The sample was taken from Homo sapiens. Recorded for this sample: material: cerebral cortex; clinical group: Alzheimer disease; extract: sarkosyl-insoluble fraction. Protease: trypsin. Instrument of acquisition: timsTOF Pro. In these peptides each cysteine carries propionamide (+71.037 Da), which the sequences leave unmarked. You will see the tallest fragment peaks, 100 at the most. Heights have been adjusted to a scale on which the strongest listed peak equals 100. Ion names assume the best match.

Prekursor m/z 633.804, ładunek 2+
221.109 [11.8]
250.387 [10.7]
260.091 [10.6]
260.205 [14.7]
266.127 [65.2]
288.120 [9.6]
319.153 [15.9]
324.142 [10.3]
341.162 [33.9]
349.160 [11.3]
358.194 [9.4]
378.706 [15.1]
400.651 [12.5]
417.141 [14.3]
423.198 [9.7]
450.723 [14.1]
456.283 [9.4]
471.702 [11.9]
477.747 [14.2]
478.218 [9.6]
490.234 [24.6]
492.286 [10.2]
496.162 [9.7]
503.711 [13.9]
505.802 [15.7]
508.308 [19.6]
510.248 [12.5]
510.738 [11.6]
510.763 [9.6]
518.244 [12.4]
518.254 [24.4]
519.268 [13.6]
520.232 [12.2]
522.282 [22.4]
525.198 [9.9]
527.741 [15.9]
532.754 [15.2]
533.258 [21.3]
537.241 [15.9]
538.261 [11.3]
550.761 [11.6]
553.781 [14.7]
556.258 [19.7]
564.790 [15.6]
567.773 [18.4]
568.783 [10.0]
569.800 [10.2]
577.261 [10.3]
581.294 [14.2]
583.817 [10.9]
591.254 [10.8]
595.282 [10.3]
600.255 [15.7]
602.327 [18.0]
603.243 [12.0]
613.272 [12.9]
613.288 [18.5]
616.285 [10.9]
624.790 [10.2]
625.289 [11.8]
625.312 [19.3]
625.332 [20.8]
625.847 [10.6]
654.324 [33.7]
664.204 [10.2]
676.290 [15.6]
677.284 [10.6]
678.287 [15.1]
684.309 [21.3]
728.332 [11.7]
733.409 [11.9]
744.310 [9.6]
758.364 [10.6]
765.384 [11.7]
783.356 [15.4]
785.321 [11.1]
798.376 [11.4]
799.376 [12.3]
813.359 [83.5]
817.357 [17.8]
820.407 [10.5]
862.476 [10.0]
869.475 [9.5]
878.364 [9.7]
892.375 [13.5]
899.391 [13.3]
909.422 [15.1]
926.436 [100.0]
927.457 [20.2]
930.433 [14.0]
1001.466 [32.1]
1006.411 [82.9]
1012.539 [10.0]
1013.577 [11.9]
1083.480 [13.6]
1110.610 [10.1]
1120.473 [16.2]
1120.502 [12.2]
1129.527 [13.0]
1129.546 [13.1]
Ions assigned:
mz,ion
341.162,y3
654.324,y6
783.356,y7
930.433,y8
1001.466,y9
1129.527,y10
266.127,b2
613.272,b5
684.309,b6
813.359,b7
926.436,b8
567.773,b10++
556.258,y10-H2O++
319.153,b3-H2O
909.422,b8-NH3
624.790,precursor-H2O++
625.289,precursor-NH3++
Ranking:
- HQAFEAELHAN (99%)
Chemical formula: C55H79N17O18
Monoisotopic mass: 1265.5789 Da
Bond coverage: 9 of 10
Neutral mass: 1265.593 Da
Order not fixed by the main ion series: H9-A10